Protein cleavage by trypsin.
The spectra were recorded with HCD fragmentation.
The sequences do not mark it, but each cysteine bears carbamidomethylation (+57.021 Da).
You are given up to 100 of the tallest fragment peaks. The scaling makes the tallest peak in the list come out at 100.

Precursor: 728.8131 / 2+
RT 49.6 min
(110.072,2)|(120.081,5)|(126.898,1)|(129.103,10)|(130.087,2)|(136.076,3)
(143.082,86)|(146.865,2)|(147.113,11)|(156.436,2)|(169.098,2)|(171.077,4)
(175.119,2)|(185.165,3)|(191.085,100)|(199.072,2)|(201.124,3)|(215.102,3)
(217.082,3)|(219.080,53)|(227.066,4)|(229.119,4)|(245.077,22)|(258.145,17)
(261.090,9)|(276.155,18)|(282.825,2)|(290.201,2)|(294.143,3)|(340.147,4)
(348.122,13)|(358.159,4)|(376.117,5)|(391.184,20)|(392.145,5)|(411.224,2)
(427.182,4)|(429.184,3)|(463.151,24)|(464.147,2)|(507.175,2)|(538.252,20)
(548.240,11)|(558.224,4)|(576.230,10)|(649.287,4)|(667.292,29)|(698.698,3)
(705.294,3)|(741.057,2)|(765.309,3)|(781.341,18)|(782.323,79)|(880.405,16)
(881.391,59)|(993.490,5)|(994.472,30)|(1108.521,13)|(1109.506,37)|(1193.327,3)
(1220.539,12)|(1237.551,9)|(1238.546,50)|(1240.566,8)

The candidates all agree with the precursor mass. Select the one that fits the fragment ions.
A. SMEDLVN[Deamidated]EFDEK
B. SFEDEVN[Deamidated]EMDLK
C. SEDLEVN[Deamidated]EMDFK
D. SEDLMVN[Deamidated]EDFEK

The answer is A. Number of matched b and y ions: 14 for A, 1 for B, 2 for C and 8 for D.

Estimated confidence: very strong
Fragment matches: 120.08 = immonium F; 129.10 = y1-H2O; 130.09 = y1-NH3; 147.11 = y1; 191.09 = a2; 201.12 = int(DL-CO); 215.10 = int(VN[Deamidated]); 217.08 = int(ED-CO); 219.08 = b2; 227.07 = int(ED-H2O); 229.12 = int(DL); 245.08 = int(ED); 258.15 = y2-H2O; 261.09 = int(ME); 276.16 = y2; 348.12 = b3; 358.16 = int(EDL); 376.12 = int(MED); 391.18 = y3; 392.15 = int(N[Deamidated]EF); 463.15 = b4; 507.18 = int(N[Deamidated]EFD); 538.25 = y4; 548.24 = a5; 558.22 = b5-H2O; 576.23 = b5; 649.29 = y5-H2O; 667.29 = y5; 782.32 = y6; 881.39 = y7; 994.47 = y8; 1109.51 = y9; 1220.54 = y10-H2O; 1238.55 = y10